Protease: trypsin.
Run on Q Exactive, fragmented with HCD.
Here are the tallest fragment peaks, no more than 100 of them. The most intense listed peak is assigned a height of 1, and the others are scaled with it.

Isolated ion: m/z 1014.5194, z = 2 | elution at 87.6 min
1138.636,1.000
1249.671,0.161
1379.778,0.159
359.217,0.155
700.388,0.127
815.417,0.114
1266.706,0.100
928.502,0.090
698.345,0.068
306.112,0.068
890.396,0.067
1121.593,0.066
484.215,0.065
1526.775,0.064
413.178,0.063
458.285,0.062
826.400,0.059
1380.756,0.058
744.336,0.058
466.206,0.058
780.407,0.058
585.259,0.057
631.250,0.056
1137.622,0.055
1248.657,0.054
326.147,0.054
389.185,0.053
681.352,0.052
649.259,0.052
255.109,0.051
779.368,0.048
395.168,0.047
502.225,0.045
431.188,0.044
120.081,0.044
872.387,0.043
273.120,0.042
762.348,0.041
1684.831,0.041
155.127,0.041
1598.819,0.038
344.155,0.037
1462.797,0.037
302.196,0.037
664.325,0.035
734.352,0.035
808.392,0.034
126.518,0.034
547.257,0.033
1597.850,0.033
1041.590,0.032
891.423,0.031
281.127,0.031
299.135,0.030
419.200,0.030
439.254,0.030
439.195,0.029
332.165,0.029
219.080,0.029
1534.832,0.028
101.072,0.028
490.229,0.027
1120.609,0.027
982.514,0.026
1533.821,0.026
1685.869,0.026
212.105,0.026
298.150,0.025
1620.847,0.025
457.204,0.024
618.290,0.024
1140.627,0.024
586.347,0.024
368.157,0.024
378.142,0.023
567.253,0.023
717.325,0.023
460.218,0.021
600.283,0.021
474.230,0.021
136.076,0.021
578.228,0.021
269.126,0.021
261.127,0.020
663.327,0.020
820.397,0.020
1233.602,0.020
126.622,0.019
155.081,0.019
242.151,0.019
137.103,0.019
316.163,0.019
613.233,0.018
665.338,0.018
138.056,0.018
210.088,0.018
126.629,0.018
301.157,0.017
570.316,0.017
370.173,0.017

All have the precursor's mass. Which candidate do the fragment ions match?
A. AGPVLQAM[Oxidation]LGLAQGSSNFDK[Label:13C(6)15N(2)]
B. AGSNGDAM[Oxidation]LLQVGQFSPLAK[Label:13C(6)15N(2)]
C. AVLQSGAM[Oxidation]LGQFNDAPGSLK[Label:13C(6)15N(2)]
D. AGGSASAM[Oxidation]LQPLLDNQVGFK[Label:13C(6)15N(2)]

The answer is D. Matched b and y fragment ions: 6 for A, 1 for B, 1 for C and 20 for D.

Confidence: secure, 99%
Identified fragments:
101.07 a2
120.08 immonium F
155.13 y1
219.08 internal-AM[Oxidation]
242.15 internal-LQ
255.11 b4-18
261.13 internal-M[Oxidation]L
273.12 b4
302.20 y2
306.11 internal-SAM[Oxidation]
316.16 a5
326.15 b5-18
332.17 internal-AM[Oxidation]L
344.16 b5
359.22 y3
389.19 internal-M[Oxidation]LQ
413.18 b6-18
419.20 internal-SAM[Oxidation]L
431.19 b6
439.25 internal-PLLD
457.20 internal-DNQV
458.29 y4
474.23 a7
484.22 b7-18
502.23 b7
586.35 y5
631.25 b8-18
649.26 b8
698.35 b9-64
700.39 y6
734.35 a9
744.34 b9-18
762.35 b9
815.42 y7
872.39 b10-18
890.40 b10
928.50 y8
1041.59 y9
1138.64 y10
1249.67 y11-17
1266.71 y11
1379.78 y12
1597.85 y14